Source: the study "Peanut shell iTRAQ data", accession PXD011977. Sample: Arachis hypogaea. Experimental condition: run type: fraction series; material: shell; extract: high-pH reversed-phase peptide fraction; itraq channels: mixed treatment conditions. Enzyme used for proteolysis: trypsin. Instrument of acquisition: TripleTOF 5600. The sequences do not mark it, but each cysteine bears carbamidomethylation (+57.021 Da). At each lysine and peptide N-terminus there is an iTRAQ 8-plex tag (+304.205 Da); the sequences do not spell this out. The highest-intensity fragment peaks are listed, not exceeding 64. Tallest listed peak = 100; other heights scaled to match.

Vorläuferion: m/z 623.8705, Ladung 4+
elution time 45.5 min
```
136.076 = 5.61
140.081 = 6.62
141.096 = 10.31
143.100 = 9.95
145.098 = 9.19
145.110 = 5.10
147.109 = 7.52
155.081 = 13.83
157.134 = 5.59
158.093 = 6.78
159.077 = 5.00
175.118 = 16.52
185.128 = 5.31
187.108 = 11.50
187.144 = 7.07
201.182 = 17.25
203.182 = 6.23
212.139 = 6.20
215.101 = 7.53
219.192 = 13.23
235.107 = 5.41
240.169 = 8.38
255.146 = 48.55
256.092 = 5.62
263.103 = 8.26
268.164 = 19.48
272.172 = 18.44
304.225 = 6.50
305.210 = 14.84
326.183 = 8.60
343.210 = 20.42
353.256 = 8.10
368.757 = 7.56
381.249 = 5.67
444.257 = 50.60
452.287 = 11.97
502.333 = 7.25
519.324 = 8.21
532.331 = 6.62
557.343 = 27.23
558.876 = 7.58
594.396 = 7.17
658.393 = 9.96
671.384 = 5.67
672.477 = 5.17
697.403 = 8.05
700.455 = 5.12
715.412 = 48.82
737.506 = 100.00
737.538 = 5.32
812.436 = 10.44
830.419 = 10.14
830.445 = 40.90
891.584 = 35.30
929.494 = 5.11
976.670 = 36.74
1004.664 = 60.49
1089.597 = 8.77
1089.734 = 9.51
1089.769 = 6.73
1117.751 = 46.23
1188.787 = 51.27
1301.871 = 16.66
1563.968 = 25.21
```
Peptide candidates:
1. KPGLIALFDVDGTLTAPR: confident
Elemental formula: C100[13C]14H190N28[15N]2O31
Monoisotopic mass: 2491.4624 Da
Error: -3.8 ppm
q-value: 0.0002
Peak labels:
int PG: 155.081
int IA-CO: 157.134
y1-NH3: 158.093
int GT: 159.077
y1: 175.118
int IA: 185.128
int DV-CO: 187.108
int DV: 215.101
int FD-CO: 235.107
y2-NH3: 255.146
int FD: 263.103
int PGL: 268.164
y2: 272.172
cleaved tag: 305.210
y3-NH3: 326.183
y3: 343.210
int PGLI: 381.249
y4: 444.257
int PGLIA: 452.287
y5: 557.343
y6: 658.393
y7-H2O: 697.403
y7: 715.412
b1: 737.506
y8-H2O: 812.436
y8: 830.445
b3: 891.584
y9: 929.494
a4: 976.670
b4: 1004.664
b5: 1117.751
b6: 1188.787
b7: 1301.871
b9: 1563.968